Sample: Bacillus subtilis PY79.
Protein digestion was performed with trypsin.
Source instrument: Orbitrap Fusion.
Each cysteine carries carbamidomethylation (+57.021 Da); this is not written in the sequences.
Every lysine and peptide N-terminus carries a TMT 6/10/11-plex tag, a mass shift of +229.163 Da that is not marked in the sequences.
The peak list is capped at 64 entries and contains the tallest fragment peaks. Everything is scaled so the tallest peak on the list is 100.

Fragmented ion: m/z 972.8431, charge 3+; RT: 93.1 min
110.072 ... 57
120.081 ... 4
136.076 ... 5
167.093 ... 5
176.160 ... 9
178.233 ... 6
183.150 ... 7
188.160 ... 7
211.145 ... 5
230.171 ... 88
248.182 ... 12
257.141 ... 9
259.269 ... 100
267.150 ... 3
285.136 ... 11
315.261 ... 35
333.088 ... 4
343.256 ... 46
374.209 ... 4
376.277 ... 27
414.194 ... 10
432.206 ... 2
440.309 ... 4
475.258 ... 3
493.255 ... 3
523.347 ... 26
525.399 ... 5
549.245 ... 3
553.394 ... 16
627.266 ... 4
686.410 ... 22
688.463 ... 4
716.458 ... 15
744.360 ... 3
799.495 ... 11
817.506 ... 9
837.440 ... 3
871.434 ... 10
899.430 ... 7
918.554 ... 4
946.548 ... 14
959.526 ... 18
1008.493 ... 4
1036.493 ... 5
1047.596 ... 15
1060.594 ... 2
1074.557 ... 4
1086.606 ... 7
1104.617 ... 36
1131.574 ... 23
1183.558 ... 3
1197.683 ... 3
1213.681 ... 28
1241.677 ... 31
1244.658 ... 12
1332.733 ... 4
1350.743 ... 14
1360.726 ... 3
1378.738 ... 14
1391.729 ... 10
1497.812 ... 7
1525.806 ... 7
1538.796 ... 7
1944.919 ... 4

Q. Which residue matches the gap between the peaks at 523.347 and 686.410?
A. Taking the difference yields 163.063, in agreement with tyrosine (Y), residue mass 163.063.

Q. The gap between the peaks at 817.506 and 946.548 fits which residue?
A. The spacing comes out at 129.042. That corresponds to glutamate (E), residue mass 129.043.

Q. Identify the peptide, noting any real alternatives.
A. LPIYTETGHHFFLGDCLYFK, 0.99

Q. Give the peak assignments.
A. {"376.277": "y1 +K", "523.347": "y2 +F", "686.410": "y3 +Y", "799.495": "y4 +L", "959.526": "y5 +C", "1074.557": "y6 +D", "1131.574": "y7 +G", "1244.658": "y8 +L", "1391.729": "y9 +F", "1538.796": "y10 +F", "343.256": "b1 +L", "440.309": "b2 +P", "553.394": "b3 +I", "716.458": "b4 +Y", "817.506": "b5 +T", "946.548": "b6 +E", "1047.596": "b7 +T", "1104.617": "b8 +G", "1241.677": "b9 +H", "1378.738": "b10 +H", "1525.806": "b11 +F", "1086.606": "b8-H2O", "1360.726": "b10-H2O", "315.261": "a1", "525.399": "a3", "688.463": "a4", "918.554": "a6", "1213.681": "a9", "1350.743": "a10", "1497.812": "a11", "183.150": "int PI-CO", "211.145": "int PI", "257.141": "int HF-CO", "285.136": "int HF", "333.088": "int GDC", "374.209": "int PIY", "432.206": "int HFF", "475.258": "int PIYT", "110.072": "imm. H", "120.081": "imm. F", "136.076": "imm. Y", "230.171": "whole tag"}

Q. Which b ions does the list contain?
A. b1, b2, b3, b4, b5, b6, b7, b8, b9, b10 and b11.

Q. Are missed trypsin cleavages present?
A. It has none.

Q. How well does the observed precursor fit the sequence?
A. Since the calculated m/z is 972.8435, the error works out to -0.4 ppm.

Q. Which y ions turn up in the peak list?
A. y1, y2, y3, y4, y5, y6, y7, y8, y9 and y10.